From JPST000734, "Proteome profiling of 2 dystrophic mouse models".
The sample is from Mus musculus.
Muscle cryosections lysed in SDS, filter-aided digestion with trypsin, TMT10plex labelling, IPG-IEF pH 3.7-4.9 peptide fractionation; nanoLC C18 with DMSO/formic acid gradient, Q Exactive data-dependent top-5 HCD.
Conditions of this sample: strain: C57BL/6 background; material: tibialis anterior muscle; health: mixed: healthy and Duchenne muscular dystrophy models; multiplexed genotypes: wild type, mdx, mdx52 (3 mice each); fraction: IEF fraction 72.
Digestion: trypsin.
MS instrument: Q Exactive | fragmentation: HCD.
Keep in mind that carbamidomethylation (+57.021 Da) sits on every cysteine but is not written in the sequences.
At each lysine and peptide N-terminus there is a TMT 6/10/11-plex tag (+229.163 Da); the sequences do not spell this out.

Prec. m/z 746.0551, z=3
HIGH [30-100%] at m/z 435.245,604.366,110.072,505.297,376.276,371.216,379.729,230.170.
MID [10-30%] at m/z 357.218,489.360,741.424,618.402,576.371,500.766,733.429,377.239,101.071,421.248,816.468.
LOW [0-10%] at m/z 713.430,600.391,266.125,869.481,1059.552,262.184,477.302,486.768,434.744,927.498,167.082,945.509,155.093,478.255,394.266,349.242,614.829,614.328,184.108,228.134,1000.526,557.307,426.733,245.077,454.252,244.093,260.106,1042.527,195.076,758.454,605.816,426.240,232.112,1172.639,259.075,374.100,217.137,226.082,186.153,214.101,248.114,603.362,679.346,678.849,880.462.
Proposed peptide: FQVHQMLNEM[+15.9949]DELK
Certainty: high
Molecular formula: C92[13C]8H160N22[15N]2O29S2; Monoisotopic mass: 2235.1434 Da; Protein's organism: Mus musculus; Order not fixed by the main ion series: none
Peak annotations: 435.245 is b5^2+, 604.366 is b3, 110.072 is H immonium, 505.297 is b2, 376.276 is y1, 371.216 is b4^2+, 230.170 is tag ion, 489.360 is y2, 741.424 is b4, 618.402 is y3, 576.371 is a3, 500.766 is b6^2+, 733.429 is y4, 377.239 is b1, 101.071 is Q immonium, 816.468 is y5-CH4SO, 713.430 is a4, 600.391 is y3-H2O, 266.125 is internal-HQ, 869.481 is b5, 1059.552 is y7-CH4SO, 477.302 is a2, 945.509 is y6-CH4SO, 349.242 is a1, 614.829 is b8^2+ M+1, 614.328 is b8^2+, 228.134 is internal-QV, 1000.526 is b6, 557.307 is b7^2+, 426.733 is b5-NH3^2+, 245.077 is internal-DE, 244.093 is internal-NE, 260.106 is internal-QM, 605.816 is b8-NH3^2+, 426.240 is b5-H2O^2+, 232.112 is internal-QM-CO, 1172.639 is y8-CH4SO, 226.082 is internal-NE-H2O, 679.346 is b9^2+ M+1, 678.849 is b9^2+, 880.462 is y5